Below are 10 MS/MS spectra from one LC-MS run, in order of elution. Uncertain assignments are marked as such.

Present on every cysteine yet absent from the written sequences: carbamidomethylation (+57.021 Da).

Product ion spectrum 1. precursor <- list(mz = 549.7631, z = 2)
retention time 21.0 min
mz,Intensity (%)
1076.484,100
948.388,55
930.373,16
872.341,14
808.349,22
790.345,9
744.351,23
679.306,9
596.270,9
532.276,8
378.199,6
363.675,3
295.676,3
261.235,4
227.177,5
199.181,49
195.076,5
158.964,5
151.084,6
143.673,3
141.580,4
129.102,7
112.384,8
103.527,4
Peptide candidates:
- LIEM[Oxidation]AM[Oxidation]SGSK (good)
Fragment annotation: 129.10 = y1-H2O; 199.18 = a2; 227.18 = b2; 378.20 = y4; 596.27 = y6; 679.31 = y7-CH4SO; 790.35 = b7-H2O; 808.35 = b7; 872.34 = y8

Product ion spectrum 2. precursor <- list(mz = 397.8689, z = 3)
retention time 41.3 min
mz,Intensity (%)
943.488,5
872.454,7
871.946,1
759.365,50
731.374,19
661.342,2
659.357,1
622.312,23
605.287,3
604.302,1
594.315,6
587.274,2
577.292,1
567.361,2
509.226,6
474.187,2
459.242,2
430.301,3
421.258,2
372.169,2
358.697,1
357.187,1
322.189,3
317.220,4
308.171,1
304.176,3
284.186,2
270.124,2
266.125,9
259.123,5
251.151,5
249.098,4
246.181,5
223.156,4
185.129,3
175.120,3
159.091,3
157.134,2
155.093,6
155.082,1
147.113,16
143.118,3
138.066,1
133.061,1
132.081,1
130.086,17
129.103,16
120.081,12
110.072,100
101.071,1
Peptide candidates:
- EAAFNSLFHR (tentative)
Fragment annotation: 110.07 = Imm-H; 120.08 = Imm-F; 175.12 = y1; 459.24 = y3; 659.36 = y5
Further peaks fit a co-eluting peptide: HQWGLHLAVK, charge 3, m/z 396.89; its peaks: 147.11 = y1; 246.18 = y2; 266.13 = b2; 317.22 = y3; 430.30 = y4; 509.23 = b4; 567.36 = y5; 622.31 = b5; 759.37 = b6; 872.45 = b7; 943.49 = b8

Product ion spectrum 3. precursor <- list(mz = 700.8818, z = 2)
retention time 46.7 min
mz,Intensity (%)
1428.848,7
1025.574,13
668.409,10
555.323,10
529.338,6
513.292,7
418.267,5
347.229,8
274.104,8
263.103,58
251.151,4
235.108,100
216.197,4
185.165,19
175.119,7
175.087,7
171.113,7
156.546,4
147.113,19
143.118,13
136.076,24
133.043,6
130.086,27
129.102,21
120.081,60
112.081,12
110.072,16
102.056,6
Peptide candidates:
- DFLGNSVLHATVK (firm)
Fragment annotation: 110.07 = Imm-H; 120.08 = Imm-F; 129.10 = y1-H2O; 130.09 = y1-NH3; 143.12 = internal-LG-CO; 147.11 = y1; 171.11 = internal-LG; 235.11 = a2; 251.15 = internal-LH; 263.10 = b2; 347.23 = y3; 418.27 = y4; 513.29 = y10++; 555.32 = y5; 668.41 = y6; 1025.57 = y10

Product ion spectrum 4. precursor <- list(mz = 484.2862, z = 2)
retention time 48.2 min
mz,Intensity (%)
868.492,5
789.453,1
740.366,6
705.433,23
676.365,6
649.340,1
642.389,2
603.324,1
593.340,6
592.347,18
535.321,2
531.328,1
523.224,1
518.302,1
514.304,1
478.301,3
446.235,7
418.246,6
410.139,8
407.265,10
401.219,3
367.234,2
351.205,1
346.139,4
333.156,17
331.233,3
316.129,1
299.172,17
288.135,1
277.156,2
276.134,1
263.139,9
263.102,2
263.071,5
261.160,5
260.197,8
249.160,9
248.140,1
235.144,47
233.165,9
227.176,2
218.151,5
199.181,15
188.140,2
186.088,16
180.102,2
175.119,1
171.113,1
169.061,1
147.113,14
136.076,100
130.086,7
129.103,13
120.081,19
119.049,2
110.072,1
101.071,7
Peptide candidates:
- VYIGQFLK (firm)
Fragment annotation: 101.07 = Imm-Q; 120.08 = Imm-F; 129.10 = y1-H2O; 130.09 = y1-NH3; 136.08 = Imm-Y; 147.11 = y1; 171.11 = internal-IG; 186.09 = internal-GQ; 233.17 = internal-FL-CO; 235.14 = a2; 248.14 = internal-QF-CO; 249.16 = internal-YI-CO; 260.20 = y2; 261.16 = internal-FL; 263.14 = b2; 276.13 = internal-QF; 277.16 = internal-YI; 299.17 = internal-IGQ; 333.16 = internal-GQF; 407.27 = y3; 518.30 = y4-NH3; 535.32 = y4; 592.35 = y5; 705.43 = y6; 868.49 = y7

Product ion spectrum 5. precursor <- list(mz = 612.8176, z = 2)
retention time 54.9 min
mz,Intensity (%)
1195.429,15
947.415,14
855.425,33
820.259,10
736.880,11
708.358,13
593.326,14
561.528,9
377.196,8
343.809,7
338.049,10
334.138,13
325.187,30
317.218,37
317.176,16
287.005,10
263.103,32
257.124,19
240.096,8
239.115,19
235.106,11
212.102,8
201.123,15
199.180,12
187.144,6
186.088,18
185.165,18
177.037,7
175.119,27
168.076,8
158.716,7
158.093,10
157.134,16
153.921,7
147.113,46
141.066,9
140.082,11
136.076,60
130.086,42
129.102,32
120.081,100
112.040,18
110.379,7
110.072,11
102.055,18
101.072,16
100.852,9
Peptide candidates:
- QGAIFDFEGIK (firm)
Fragment annotation: 101.07 = a1; 102.06 = Imm-E; 120.08 = Imm-F; 129.10 = y1-H2O; 130.09 = y1-NH3; 147.11 = y1; 158.09 = a2; 168.08 = b2-H2O; 186.09 = b2; 235.11 = internal-FD-CO; 239.12 = b3-H2O; 240.10 = b3-NH3; 257.12 = b3; 263.10 = internal-FD; 317.22 = y3; 334.14 = internal-FEG; 593.33 = y5; 708.36 = y6; 855.43 = y7

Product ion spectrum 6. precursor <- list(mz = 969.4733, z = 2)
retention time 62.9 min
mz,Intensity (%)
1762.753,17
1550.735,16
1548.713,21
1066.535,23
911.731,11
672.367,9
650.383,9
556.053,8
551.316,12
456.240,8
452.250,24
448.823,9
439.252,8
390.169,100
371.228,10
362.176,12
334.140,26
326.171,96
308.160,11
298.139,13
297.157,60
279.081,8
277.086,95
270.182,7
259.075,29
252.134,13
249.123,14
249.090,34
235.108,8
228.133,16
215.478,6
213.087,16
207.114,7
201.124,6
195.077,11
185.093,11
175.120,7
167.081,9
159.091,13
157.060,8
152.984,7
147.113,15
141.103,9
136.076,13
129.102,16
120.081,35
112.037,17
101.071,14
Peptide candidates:
- M[Oxidation]EIPAQWTAEDVVASFK (good)
Fragment annotation: 101.07 = Imm-Q; 120.08 = Imm-F; 129.10 = y1-H2O; 147.11 = y1; 159.09 = Imm-W; 207.11 = internal-SF-CO; 213.09 = b2-CH4SO; 235.11 = internal-SF; 249.09 = a2; 259.08 = b2-H2O; 270.18 = internal-VVA; 277.09 = b2; 297.16 = internal-PAQ; 326.17 = b3-CH4SO; 362.18 = a3; 390.17 = b3; 452.25 = y4; 551.32 = y5; 650.38 = y6; 1066.54 = y10

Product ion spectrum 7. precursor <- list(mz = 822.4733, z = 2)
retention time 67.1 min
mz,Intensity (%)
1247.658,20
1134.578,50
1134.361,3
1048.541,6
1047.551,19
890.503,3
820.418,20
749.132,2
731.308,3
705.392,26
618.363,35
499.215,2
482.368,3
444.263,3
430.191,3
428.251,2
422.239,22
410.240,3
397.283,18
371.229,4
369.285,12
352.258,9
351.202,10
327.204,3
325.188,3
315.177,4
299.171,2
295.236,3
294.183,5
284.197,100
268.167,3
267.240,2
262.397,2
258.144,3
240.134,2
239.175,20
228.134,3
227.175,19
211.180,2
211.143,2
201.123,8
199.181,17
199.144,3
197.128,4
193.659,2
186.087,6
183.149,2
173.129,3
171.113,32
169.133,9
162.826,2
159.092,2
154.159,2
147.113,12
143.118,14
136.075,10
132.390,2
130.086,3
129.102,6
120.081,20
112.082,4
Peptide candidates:
- GLLLLSGGIDSPVAGFK (firm)
Fragment annotation: 120.08 = Imm-F; 129.10 = y1-H2O; 130.09 = y1-NH3; 143.12 = a2; 147.11 = y1; 169.13 = internal-PV-CO; 171.11 = b2; 173.13 = internal-LS-CO; 197.13 = internal-PV; 199.18 = internal-LL-CO; 201.12 = internal-LS; 227.18 = internal-LL; 228.13 = internal-GGI; 240.13 = internal-LSG-H2O; 258.14 = internal-LSG; 268.17 = internal-PVA; 284.20 = b3; 294.18 = y2; 325.19 = internal-PVAG; 351.20 = y3; 369.29 = a4; 371.23 = internal-LLSG; 397.28 = b4; 422.24 = y4; 618.36 = y6; 705.39 = y7; 820.42 = y8; 1047.55 = y11; 1134.58 = y12; 1247.66 = y13

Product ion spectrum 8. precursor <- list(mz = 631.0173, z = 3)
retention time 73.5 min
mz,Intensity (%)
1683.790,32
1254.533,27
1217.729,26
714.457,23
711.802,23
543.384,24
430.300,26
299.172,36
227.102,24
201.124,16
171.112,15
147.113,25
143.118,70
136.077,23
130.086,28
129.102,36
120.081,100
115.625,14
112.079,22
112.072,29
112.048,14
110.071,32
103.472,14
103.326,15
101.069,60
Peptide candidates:
- GLQFFDLVQEGNIGLIK (good)
Fragment annotation: 101.07 = Imm-Q; 120.08 = Imm-F; 129.10 = y1-H2O; 130.09 = y1-NH3; 143.12 = a2; 147.11 = y1; 171.11 = b2; 299.17 = b3; 430.30 = y4; 543.38 = y5; 714.46 = y7

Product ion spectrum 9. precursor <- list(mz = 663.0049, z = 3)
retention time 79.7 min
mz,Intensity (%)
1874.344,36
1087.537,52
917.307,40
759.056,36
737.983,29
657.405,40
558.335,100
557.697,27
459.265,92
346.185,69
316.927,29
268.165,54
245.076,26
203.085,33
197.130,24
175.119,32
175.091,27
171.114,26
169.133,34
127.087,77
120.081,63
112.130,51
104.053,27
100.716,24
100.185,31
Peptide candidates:
- AMSPVAVMIDEADVVLGNR (good)
Fragment annotation: 104.05 = Imm-M; 169.13 = internal-PV-CO; 171.11 = internal-VA; 175.09 = a2; 175.12 = y1; 197.13 = internal-PV; 203.09 = b2; 245.08 = internal-DE; 268.17 = internal-PVA; 346.19 = y3; 459.27 = y4; 558.34 = y5; 657.41 = y6; 1087.54 = y10

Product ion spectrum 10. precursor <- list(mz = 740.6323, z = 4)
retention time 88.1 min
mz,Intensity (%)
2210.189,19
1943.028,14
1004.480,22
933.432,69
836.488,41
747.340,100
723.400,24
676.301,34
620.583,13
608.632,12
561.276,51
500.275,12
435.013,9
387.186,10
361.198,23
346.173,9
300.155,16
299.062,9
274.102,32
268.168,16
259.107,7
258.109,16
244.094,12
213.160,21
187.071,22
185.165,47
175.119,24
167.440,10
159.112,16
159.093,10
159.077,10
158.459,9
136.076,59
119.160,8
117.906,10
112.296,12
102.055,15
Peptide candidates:
- VIQDPVAIYSALLSGEIDAASVADAEWR (good)
Fragment annotation: 102.06 = Imm-E; 136.08 = Imm-Y; 159.08 = internal-SA; 159.09 = Imm-W; 175.12 = y1; 185.17 = a2; 187.07 = internal-GE; 213.16 = b2; 244.09 = internal-QD; 258.11 = internal-DAA; 274.10 = internal-SGE; 300.16 = internal-GEI; 361.20 = y2; 387.19 = internal-LSGE; 561.28 = y4; 676.30 = y5; 723.40 = b7; 747.34 = y6; 836.49 = b8; 933.43 = y8; 1004.48 = y9

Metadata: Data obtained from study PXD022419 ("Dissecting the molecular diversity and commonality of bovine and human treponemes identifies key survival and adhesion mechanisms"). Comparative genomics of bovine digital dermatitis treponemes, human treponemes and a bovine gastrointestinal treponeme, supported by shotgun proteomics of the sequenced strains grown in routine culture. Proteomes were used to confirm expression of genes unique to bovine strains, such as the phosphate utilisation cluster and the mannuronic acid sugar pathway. Experimental condition: organism: Treponema pedis; material: cell pellet. Proteins were cut into peptides with trypsin. Instrument | Q Exactive.